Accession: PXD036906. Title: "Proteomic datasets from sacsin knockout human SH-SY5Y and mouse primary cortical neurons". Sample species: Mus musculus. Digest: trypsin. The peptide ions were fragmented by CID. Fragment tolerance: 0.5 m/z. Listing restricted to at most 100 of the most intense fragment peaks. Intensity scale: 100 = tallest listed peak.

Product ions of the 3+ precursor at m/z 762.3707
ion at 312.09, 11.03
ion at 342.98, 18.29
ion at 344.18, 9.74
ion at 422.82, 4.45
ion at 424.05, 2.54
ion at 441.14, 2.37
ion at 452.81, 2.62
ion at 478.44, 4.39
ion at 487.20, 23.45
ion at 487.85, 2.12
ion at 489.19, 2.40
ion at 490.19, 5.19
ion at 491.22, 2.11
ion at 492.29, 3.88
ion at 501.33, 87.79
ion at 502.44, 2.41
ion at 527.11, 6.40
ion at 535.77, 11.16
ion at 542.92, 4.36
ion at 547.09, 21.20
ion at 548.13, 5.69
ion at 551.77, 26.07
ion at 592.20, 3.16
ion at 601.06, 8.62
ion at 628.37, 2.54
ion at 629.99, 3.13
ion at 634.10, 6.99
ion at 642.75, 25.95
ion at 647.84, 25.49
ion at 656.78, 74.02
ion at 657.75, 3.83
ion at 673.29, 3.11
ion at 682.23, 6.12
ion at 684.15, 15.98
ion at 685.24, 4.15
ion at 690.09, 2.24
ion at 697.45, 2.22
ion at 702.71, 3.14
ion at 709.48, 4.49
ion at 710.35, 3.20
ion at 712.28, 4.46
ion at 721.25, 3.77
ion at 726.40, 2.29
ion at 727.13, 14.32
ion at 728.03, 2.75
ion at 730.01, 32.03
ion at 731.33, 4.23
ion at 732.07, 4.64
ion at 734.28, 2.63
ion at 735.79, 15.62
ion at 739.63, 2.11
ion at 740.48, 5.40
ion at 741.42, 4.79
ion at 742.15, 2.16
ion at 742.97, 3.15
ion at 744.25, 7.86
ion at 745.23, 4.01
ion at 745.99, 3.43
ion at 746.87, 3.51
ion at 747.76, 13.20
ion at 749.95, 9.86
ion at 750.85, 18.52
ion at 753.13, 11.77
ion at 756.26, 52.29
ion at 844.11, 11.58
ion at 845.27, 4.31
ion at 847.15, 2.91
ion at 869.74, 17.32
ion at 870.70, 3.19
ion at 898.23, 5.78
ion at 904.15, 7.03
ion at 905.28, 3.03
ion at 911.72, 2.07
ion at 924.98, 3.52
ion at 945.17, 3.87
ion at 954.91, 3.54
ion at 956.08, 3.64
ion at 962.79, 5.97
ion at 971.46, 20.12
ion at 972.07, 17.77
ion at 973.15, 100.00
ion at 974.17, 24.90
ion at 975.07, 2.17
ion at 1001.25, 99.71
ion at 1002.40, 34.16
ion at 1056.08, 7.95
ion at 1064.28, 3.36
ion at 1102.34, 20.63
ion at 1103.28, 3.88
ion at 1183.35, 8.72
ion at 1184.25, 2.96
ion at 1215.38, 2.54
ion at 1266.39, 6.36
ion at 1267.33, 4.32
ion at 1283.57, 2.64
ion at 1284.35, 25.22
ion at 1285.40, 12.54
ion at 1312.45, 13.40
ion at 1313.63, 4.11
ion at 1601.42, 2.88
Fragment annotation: 342.98 [y3 +PAR], 490.19 [y4 +F], 547.09 [y5 +G], 684.15 [y6 +H], 847.15 [y7 +Y], 904.15 [y8 +G], 1001.25 [y9 +P], 501.33 [y9 2+], 1102.34 [y10 +T], 551.77 [y10 2+], 1215.38 [y11 +L], 1312.45 [y12 +P], 656.78 [y12 2+], 721.25 [y13 2+ +E], 971.46 [y17 2+], 441.14 [b2 +(+229.16)-NP], 601.06 [b3 +C(+57.02)], 730.01 [b4 +E], 844.11 [b5 +N], 973.15 [b6 +E], 487.20 [b6 2+], 535.77 [b7 2+ +P], 1183.35 [b8 +L], 1284.35 [b9 +T], 642.75 [b9 2+], 869.74 [b13 2+], 898.23 [b14 2+ +G], 972.07 [b15 2+ +F], 1266.39 [b9-H2O], 647.84 [y12-H2O 2+ or y17 3+], 756.26 [prec-H2O 3+], 491.22 [y4 M+1], 548.13 [y5 M+1], 685.24 [y6 M+1], 845.27 [b5 M+1], 905.28 [y8 M+1], 974.17 [b6 M+1], 1002.40 [y9 M+1], 1103.28 [y10 M+1], 1184.25 [b8 M+1], 1285.40 [b9 M+1], 1313.63 [y12 M+1]
Interpretation: (+229.16)-NPC(+57.02)ENEPLTPGYHGFPAR
ID confidence: 99%
Chemical formula: C98[13C]4H150N27[15N]O30S; Precursor mass error: +0.2 ppm; Intensity explained: 75%; Backbone bonds with an ion: 15 of 17; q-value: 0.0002; Protein's organism: Mus musculus; Measured neutral mass: 2284.090 Da; Order not shown by the fragments: P16-R18